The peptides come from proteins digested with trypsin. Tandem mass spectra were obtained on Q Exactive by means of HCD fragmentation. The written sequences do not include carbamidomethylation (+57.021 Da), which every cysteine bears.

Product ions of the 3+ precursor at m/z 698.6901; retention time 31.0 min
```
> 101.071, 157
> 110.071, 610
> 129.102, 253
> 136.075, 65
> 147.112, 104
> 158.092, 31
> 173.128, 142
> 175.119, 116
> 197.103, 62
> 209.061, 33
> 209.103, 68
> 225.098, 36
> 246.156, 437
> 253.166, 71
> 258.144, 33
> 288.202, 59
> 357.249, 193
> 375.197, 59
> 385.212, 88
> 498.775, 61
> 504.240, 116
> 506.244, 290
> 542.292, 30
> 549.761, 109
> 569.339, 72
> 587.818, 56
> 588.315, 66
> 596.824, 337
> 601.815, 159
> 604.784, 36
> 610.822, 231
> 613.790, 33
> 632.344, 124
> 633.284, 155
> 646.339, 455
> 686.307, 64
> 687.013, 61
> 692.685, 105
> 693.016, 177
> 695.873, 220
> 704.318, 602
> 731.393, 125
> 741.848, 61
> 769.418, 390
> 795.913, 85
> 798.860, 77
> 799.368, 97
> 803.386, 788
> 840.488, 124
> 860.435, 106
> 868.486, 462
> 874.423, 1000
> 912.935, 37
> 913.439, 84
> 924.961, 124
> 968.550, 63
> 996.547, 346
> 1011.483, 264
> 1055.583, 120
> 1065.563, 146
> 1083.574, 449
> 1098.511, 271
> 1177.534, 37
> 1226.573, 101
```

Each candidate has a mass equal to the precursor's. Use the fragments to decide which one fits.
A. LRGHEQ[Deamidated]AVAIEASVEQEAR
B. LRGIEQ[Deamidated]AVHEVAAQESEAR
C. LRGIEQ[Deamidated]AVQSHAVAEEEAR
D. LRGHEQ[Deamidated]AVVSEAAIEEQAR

The answer is C.

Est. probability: 95%
Peaks accounted for:
101.07: immonium Q
110.07: immonium H
158.09: y1-NH3
175.12: y1
197.10: internal SH-CO
209.10: internal HA
225.10: internal SH
246.16: y2
253.17: b2-NH3
375.20: y3
385.21: b7++
498.78: b9++
504.24: y4
506.24: y9++
542.29: b10++
549.76: y10++
569.34: b5
601.82: b11-H2O++
604.78: y11-H2O++
610.82: b11++
613.79: y11++
633.28: y5
646.34: b12++
686.31: y6-H2O
692.69: precursor-H2O+++
693.02: precursor-NH3+++
695.87: b13++
704.32: y6
731.39: b14++
769.42: b7
795.91: b15++
803.39: y7
840.49: a8
860.44: b16++
868.49: b8
874.42: y8
912.94: y17++
924.96: b17++
968.55: a9
996.55: b9
1011.48: y9
1055.58: a10
1065.56: b10-H2O
1083.57: b10
1098.51: y10
1226.57: y11